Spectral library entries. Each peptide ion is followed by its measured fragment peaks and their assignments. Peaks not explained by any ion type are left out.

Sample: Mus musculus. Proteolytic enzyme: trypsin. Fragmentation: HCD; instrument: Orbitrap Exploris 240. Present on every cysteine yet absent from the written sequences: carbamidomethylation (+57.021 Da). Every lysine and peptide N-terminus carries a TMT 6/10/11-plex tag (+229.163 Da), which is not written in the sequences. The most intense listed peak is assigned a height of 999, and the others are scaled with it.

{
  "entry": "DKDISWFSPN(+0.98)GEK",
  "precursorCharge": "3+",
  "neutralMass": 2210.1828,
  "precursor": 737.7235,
  "m_z": [120.079,159.089,213.084,230.166,345.192,376.270,387.708,399.145,409.238,465.779,487.300,500.290,505.311,509.295,562.331,593.328,602.333,659.347,675.866,677.355,710.375,719.380,719.882,756.396,774.406,817.468,843.427,861.437,902.557,930.550,989.586,999.572,1008.501,1017.584,1175.664,1185.647,1186.648,1194.583,1203.659,1281.615,1322.732,1350.723],
  "intensity": [160,207,50,400,82,236,264,38,757,133,69,122,82,562,999,89,330,109,172,885,90,90,92,101,613,301,38,159,42,110,65,86,95,202,128,32,32,36,83,41,35,54],
  "assignment": ["F immonium","W immonium","internal PN(+0.98)","tag ion","b1","y1","y5(2+)","internal PN(+0.98)GE","b3(2+)","b4(2+)","y2-H2O","b5-H2O(2+)","y2","b5(2+)","y3","b6-H2O(2+)","b6(2+)","y4-H2O","b7(2+)","y4","b8-H2O(2+)","b8(2+)","b8(2+) iso1","y5-H2O","y5","b3","y6-H2O","y6","a4","b4","a5","b5-H2O","y7","b5","a6","b6-H2O","b6-H2O iso1","y8","b6","y9","a7","b7"]
}
Confidence in the match: 0.99